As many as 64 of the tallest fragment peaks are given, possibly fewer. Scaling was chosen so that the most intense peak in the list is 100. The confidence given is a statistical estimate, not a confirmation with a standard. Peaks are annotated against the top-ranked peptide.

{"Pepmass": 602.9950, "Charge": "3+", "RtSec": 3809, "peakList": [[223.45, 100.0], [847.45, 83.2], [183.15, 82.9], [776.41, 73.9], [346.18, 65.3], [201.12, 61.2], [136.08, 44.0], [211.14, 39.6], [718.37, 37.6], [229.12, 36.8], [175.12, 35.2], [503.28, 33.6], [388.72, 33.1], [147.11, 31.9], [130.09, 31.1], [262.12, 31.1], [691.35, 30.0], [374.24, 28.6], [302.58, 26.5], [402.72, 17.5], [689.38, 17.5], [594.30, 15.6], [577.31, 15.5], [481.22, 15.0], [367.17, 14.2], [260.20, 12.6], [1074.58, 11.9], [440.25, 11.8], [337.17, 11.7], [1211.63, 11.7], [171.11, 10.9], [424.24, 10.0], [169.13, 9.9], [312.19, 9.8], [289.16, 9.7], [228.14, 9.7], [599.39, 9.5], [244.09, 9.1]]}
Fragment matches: 130.09 -> y1-NH3; 147.11 -> y1; 260.20 -> y2; 312.19 -> int. PLT; 367.17 -> int. TQH; 374.24 -> y3; 440.25 -> int. PLTQ; 481.22 -> int. TQHN; 503.28 -> y4; 577.31 -> int. PLTQH; 689.38 -> y6; 691.35 -> int. PLTQHN; 776.41 -> y7; 847.45 -> b8; 1074.58 -> y10; 1211.63 -> y11
Sequence: GVPLTQHNLASSVENIK
Reliability: 99%
Modified residues: none | Elemental formula: C78H131N23O26 | Error: -0.2 ppm | Share of listed intensity explained: 38% | Bond coverage: 9 of 16 | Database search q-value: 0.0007 | Protein match: Oxalate--CoA ligase (KK1_007489, A0A151U698) | Location: 176-192 | Protein's organism: Cajanus cajan | Precursor neutral mass: 1805.963 Da | Residues the ladder does not order: G1-Q6, L9-A10, S12-V13

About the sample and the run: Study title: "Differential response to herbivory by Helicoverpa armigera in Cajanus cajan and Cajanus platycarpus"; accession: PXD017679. The sample is from Cajanus cajan. Recorded for this sample: material: leaf. Proteolysis was carried out with trypsin. MS used: Q Exactive HF.